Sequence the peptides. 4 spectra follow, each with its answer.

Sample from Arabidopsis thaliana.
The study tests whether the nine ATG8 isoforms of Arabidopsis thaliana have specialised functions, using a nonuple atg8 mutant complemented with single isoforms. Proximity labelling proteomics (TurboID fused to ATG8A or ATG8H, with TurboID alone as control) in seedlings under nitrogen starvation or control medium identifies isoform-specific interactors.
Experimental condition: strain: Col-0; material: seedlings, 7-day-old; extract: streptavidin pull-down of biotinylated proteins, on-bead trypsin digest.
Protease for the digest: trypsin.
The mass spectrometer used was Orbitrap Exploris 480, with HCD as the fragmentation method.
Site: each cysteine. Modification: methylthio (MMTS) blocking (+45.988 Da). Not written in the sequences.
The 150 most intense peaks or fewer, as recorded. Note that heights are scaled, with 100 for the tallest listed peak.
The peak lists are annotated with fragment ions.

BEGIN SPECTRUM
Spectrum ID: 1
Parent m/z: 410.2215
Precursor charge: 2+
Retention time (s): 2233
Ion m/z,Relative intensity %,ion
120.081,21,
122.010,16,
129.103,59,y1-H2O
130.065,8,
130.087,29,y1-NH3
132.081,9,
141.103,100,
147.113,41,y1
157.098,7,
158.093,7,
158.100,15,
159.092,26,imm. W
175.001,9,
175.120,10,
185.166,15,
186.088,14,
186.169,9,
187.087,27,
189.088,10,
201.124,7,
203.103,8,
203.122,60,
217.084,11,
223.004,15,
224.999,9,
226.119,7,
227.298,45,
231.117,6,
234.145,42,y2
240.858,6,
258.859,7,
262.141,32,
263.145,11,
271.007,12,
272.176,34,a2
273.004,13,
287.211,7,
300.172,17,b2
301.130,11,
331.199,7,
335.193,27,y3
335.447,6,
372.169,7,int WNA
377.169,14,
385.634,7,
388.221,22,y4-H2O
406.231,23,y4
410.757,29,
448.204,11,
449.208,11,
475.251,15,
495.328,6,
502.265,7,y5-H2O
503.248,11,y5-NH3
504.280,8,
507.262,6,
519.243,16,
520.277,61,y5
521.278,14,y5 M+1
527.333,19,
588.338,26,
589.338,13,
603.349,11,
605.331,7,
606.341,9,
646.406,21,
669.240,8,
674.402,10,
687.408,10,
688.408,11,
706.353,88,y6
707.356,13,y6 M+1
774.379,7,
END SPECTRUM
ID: LWNATSK 99%
Formula: C37H58N10O11
Mass error: -0.3 ppm
Observed mass: 818.428 Da

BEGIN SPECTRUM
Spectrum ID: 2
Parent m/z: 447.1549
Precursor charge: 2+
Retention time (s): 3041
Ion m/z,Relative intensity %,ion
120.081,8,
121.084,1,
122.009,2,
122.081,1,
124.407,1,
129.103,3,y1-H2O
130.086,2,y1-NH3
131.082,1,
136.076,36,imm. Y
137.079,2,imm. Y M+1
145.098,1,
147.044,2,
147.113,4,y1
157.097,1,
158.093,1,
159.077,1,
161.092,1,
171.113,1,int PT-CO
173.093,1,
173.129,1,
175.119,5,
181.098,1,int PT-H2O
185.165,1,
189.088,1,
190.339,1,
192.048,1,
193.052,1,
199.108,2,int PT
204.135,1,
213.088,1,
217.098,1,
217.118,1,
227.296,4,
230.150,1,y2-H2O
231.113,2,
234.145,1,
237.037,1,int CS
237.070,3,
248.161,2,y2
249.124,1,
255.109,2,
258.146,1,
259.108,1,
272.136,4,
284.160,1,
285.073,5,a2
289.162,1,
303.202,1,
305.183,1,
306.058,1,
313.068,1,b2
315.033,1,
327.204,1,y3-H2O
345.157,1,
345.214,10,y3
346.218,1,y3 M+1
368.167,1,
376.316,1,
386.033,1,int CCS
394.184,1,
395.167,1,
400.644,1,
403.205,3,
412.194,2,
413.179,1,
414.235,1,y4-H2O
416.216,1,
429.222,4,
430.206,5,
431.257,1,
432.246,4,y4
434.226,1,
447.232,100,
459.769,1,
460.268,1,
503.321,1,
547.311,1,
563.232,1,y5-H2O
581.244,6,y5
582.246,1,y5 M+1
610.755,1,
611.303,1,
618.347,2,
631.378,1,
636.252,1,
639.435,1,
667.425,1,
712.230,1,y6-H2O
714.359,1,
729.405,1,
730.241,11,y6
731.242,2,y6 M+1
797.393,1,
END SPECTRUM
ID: YCCSPTK 99%
Formula: C35H56N8O11S4
Mass error: +0.1 ppm
Observed mass: 892.295 Da

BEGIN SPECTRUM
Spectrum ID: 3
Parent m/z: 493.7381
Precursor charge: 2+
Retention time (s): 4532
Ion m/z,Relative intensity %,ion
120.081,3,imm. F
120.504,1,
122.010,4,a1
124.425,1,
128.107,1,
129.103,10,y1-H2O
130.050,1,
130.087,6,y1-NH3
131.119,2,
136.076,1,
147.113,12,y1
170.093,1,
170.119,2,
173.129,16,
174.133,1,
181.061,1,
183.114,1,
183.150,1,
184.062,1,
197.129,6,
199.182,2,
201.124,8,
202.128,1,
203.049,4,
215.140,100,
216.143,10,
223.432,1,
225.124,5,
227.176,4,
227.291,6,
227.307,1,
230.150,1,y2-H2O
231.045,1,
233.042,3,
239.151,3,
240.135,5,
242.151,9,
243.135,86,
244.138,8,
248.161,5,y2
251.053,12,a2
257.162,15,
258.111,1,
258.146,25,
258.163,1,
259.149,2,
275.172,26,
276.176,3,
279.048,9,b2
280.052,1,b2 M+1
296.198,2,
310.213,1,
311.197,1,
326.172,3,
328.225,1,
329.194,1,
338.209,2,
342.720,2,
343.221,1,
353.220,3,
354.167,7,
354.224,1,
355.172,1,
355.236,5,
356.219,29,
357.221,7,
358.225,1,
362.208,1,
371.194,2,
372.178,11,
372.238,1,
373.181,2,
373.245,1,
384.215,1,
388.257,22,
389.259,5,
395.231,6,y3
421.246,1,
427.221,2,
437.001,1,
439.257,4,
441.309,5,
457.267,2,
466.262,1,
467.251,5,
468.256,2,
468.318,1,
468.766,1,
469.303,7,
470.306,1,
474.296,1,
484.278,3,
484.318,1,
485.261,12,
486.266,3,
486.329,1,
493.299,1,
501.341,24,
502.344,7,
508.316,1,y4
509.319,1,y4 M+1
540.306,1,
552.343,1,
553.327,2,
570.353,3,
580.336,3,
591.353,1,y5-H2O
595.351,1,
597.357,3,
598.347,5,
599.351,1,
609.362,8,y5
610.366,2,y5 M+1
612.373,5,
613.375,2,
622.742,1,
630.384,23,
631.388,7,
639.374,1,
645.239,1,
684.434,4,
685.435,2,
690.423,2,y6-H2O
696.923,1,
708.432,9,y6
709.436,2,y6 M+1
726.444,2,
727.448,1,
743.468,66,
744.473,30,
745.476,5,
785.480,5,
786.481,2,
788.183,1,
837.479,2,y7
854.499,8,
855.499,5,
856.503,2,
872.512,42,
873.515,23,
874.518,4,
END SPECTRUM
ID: CEVTLFTK 90%
Formula: C43H71N9O13S2
Mass error: +0.4 ppm
Observed mass: 985.462 Da

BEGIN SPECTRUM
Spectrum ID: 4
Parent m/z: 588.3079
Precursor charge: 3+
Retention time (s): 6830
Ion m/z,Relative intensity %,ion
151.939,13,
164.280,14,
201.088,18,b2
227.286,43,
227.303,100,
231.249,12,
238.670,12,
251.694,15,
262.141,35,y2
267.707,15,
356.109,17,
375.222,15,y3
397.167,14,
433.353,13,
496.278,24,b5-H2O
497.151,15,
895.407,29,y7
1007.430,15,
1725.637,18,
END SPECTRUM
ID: EALLSLLQEDEFIDK 90%
Formula: C79H127N17O28
Mass error: -1.0 ppm
Observed mass: 1761.902 Da